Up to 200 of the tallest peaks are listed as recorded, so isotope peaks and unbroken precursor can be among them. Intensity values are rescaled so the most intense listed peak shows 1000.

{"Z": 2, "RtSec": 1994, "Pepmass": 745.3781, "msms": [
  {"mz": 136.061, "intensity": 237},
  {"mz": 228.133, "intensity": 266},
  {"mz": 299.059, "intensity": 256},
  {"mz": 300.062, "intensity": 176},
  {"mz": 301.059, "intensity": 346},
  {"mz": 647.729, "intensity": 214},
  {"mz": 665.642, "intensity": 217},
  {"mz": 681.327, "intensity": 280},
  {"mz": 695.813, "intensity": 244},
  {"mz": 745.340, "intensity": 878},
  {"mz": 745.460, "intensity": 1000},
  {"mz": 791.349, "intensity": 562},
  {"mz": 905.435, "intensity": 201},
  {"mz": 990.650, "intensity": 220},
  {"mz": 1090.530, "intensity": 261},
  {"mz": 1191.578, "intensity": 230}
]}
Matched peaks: 228.133 b2+, 791.349 y7+, 1090.530 y10+, 1191.578 y11+
Peptide call: LNATSVINEEGQSK (confidence 90%)
PTMs: none
Formula: C61H104N18O25
Calculated mass: 1488.7420 Da
Share of listed intensity explained: 24%
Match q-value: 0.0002
Source protein: Target of rapamycin complex 1 subunit TCO89 (TCO89, Q08921)
Position in protein: 263-276
Observed mass: 1488.742 Da
Stretches of unproven order: L1-N2, S5-I7, N8-K14

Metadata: Species: Saccharomyces cerevisiae. Sample conditions: strain: BY4741; material: cells; genotype: MAK3-protein A tagged; treatment: bait Mak3p (NatC); extract: IgG affinity purification of translating ribosomes (sel-TRAP). Peptides were generated by digestion with trypsin. Fragment spectra were generated by HCD and measured on Q Exactive.